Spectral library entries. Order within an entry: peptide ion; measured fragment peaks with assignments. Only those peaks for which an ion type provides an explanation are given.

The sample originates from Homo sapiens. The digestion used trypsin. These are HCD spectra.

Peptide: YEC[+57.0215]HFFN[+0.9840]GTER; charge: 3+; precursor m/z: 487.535
```
136.076: 100 (imm. Y)
120.081: 43 (imm. F)
110.072: 24 (imm. H)
462.231: 20 (y4)
577.258: 19 (y5)
175.119: 15 (y1)
871.391: 14 (y7)
724.330: 13 (y6)
223.108: 11 (y4-NH3++)
265.119: 10 (a2)
298.096: 10 (int. C[+57.0215]H)
102.055: 9 (imm. E)
504.732: 8 (y8++)
640.261: 7 (y10-H2O++)
584.746: 5 (y9++)
409.128: 5 (int. EC[+57.0215]H-H2O)
159.076: 5 (int. GT)
427.142: 4 (int. EC[+57.0215]H)
285.134: 4 (int. HF)
133.043: 3 (imm. C(cam))
141.065: 2 (int. GT-H2O)
```
How sure: very strong, 99%